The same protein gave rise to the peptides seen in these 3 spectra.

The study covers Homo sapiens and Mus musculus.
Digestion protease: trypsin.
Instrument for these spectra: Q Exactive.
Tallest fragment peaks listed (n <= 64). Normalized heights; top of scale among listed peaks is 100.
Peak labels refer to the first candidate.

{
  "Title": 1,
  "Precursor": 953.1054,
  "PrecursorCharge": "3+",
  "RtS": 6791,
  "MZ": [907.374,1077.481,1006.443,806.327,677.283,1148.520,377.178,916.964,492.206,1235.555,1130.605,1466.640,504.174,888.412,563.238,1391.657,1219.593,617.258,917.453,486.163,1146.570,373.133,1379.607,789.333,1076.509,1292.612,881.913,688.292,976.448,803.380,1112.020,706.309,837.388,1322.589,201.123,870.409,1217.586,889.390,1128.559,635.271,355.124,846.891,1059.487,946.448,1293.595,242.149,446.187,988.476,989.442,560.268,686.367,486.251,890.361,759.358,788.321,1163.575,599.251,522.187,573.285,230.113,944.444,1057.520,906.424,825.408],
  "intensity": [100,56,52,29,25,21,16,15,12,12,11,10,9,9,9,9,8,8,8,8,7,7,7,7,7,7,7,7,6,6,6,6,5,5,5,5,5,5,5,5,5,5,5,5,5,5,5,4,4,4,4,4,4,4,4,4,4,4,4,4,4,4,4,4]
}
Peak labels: 201.123 is internal TV, 230.113 is internal SAA, 242.149 is internal AAV, 373.133 is b4-H2O+, 377.178 is y3+, 492.206 is y4+, 504.174 is b5-H2O+, 522.187 is b5+, 563.238 is y5+, 573.285 is b11-H2O++, 617.258 is b6-H2O+, 635.271 is b6+, 677.283 is y6+, 688.292 is b7-H2O+, 706.309 is b7+, 759.358 is b15-H2O++, 788.321 is y7-H2O+, 803.380 is b16-NH3++, 806.327 is y7+, 846.891 is b17-NH3++, 881.913 is b18-H2O++, 888.412 is b9-H2O+, 890.361 is y8-NH3+, 906.424 is b9+, 907.374 is y8+, 976.448 is y19++, 1006.443 is y9+, 1076.509 is y21++, 1077.481 is y10+, 1112.020 is y22++, 1148.520 is y11+, 1163.575 is b11+, 1235.555 is y12+, 1292.612 is b12+, 1322.589 is y13+, 1379.607 is y14+, 1391.657 is b13+, 1466.640 is y15+
First choice: ESSSMLATVKEEVSGSSAAVTENADSDR (99%)

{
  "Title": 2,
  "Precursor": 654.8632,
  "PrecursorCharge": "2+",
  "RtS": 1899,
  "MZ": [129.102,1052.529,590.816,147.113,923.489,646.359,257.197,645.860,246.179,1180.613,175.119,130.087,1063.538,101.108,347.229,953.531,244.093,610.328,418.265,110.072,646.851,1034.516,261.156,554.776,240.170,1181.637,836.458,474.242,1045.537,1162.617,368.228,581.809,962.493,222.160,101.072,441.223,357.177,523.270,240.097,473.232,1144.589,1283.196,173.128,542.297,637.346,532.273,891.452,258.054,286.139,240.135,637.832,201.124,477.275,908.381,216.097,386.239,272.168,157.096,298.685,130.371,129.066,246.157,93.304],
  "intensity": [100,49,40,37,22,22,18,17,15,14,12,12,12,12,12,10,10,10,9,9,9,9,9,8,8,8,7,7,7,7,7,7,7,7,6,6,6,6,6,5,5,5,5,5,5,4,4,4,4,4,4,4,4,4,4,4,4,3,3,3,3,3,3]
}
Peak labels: 101.108 is a1+, 129.102 is y1-H2O+, 130.087 is y1-NH3+, 147.113 is y1+, 173.128 is internal TV-CO, 201.124 is internal TV, 240.170 is b2-NH3+, 246.179 is y2+, 257.197 is b2+, 347.229 is y3+, 368.228 is b3-H2O+, 386.239 is b3+, 418.265 is y4+, 473.232 is b9-NH3++, 523.270 is b10-H2O++, 532.273 is b10++, 542.297 is b5-H2O+, 581.809 is b11++, 590.816 is y11++, 645.860 is p-H2O++, 646.359 is p-NH3++, 836.458 is y8+, 891.452 is b8+, 923.489 is y9+, 962.493 is b9+, 1034.516 is y10-H2O+, 1045.537 is b10-H2O+, 1052.529 is y10+, 1063.538 is b10+, 1144.589 is b11-H2O+, 1162.617 is b11+, 1180.613 is y11+
First choice: KKESSSMLATVK (99%)

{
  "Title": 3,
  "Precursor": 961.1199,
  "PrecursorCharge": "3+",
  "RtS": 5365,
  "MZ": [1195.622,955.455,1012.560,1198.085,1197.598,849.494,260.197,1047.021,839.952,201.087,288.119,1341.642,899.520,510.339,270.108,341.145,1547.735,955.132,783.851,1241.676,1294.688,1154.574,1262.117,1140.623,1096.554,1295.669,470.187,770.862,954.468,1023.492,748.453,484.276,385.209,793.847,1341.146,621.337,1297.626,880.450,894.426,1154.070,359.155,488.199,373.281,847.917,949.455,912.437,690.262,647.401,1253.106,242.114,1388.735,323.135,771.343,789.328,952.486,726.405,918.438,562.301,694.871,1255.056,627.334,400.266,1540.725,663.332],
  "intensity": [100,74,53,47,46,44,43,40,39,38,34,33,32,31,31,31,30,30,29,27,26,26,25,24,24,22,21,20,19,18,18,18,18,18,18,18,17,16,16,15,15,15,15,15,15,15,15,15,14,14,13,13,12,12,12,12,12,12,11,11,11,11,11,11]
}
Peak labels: 201.087 is b2+, 260.197 is y2+, 270.108 is b3-H2O+, 288.119 is b3+, 341.145 is b4-H2O+, 359.155 is b4+, 373.281 is y3+, 470.187 is b5-H2O+, 488.199 is b5+, 510.339 is y4+, 562.301 is y9-NH3++, 621.337 is y10++, 647.401 is y5+, 690.262 is b7+, 694.871 is y11++, 748.453 is y6+, 789.328 is b8+, 849.494 is y7+, 894.426 is y24+++, 954.468 is y16++, 955.132 is p-H2O+++, 955.455 is p-NH3+++, 1012.560 is y8+, 1047.021 is y18++, 1096.554 is y19++, 1140.623 is y9+, 1154.070 is y20++, 1154.574 is y20++ iso1, 1197.598 is y21++, 1241.676 is y10+, 1253.106 is y22-H2O++, 1255.056 is b23++, 1262.117 is y22++, 1297.626 is y23++, 1341.146 is y24++, 1341.642 is y24++ iso1, 1388.735 is y11+
First choice: EASAESDVGKSSESEFTQYTTHHILK (99%)

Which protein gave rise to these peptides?
Protein ITPRID2 (ITPRID2, P28290, Homo sapiens).

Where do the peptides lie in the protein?
KKESSSMLATVK (349-360), ESSSMLATVKEEVSGSSAAVTENADSDR (351-378), EASAESDVGKSSESEFTQYTTHHILK (639-664).

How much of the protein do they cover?
56 of its 1259 residues (4%).